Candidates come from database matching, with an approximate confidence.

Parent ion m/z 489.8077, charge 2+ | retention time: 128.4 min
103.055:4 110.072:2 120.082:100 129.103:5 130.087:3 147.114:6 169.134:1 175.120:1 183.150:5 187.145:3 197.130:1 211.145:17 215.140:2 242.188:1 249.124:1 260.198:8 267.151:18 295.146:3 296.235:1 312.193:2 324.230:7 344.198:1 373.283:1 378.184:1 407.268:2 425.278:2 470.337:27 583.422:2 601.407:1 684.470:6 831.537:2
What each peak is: imm F at 120.082, y4 at 470.337, a2 at 267.151, internal IP at 211.145, y2 at 260.198, internal IPL at 324.230, y6 at 684.470, y1 at 147.114, internal IP-CO at 183.150, y1-H2O at 129.103, b2 at 295.146, internal TI-CO at 187.145, y1-NH3 at 130.087, internal TI at 215.140, y5 at 583.422, y7 at 831.537, internal TIP at 312.193, internal TIPL at 425.278, y7-H2O(2+) at 407.268, b3-H2O at 378.184, y3 at 373.283, y2-H2O at 242.188, internal FT at 249.124, internal TI-H2O at 197.130
Candidate sequences:
1) FFTIPLIK (99%)
Chemical formula: C51H79N9O10
Monoisotopic mass: 977.5950 Da
Error: +6.0 ppm
Share of listed intensity explained: 95%
Cleavages seen: 7 of 7
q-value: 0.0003
Species: Candida albicans
Precursor neutral mass: 977.601 Da

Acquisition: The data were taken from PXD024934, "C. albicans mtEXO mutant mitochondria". The sample under study is from Candida albicans. Conditions of this sample: material: isolated mitochondria; extract: FASP trypsin digest. Proteins were subjected to digestion with trypsin. Recorded with HCD fragmentation (instrument: LTQ Orbitrap Elite).